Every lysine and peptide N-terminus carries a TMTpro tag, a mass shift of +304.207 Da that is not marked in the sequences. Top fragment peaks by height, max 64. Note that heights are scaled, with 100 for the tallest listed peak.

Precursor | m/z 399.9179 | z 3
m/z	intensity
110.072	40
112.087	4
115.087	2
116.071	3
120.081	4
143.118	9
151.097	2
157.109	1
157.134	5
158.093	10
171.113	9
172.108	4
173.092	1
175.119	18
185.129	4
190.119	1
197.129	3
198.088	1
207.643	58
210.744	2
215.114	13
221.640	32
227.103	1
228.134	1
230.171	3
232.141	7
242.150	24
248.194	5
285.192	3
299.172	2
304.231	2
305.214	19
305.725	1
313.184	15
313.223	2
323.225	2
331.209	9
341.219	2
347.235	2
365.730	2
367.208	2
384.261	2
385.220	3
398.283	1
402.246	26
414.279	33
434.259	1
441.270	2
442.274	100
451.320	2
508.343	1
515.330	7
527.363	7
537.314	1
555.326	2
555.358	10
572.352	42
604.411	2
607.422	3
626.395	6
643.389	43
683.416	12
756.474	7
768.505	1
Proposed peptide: HLAGLAVGR
Probability correct: 0.99
Other possibilities: none in contention
Chemical formula: C47[13C]7H93N15[15N]2O13
Calculated mass: 1196.7314 Da
Bonds covered: 8 of 8
Observed mass: 1196.732 Da
Residues the ladder does not order: none
Peak labels:
110.072	40	imm. H
112.087	4	imm. R-NH3
115.087	2	unassigned
116.071	3	unassigned
120.081	4	unassigned
143.118	9	int(GL-CO)
151.097	2	unassigned
157.109	1	y1-H2O
157.134	5	int(LA-CO)
158.093	10	y1-NH3
171.113	9	int(GL)
172.108	4	unassigned
173.092	1	unassigned
175.119	18	y1
185.129	4	int(LA)
190.119	1	unassigned
197.129	3	unassigned
198.088	1	unassigned
207.643	58	unassigned
210.744	2	unassigned
215.114	13	y2-NH3
221.640	32	b1++
227.103	1	unassigned
228.134	1	int(AVG)
230.171	3	unassigned
232.141	7	y2
242.150	24	int(LAG)
248.194	5	unassigned
285.192	3	unassigned
299.172	2	unassigned
304.231	2	unassigned
305.214	19	cleaved tag
305.725	1	unassigned
313.184	15	unassigned
313.223	2	unassigned
323.225	2	unassigned
331.209	9	y3
341.219	2	int(GLAV)
347.235	2	unassigned
365.730	2	unassigned
367.208	2	unassigned
384.261	2	unassigned
385.220	3	y4-NH3
398.283	1	unassigned
402.246	26	y4
414.279	33	a1
434.259	1	unassigned
441.270	2	unassigned
442.274	100	b1
451.320	2	unassigned
508.343	1	unassigned
515.330	7	y5
527.363	7	a2
537.314	1	unassigned
555.326	2	y6-NH3
555.358	10	b2
572.352	42	y6
604.411	2	unassigned
607.422	3	unassigned
626.395	6	b3
643.389	43	y7
683.416	12	b4
756.474	7	y8
768.505	1	unassigned

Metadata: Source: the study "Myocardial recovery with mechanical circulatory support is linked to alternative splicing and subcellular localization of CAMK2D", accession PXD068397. The sample originates from Homo sapiens. Cleaved with trypsin. Acquisition was done on Q Exactive HF-X. Fragment peaks have been charge-reduced to 1+ wherever their charge could be determined.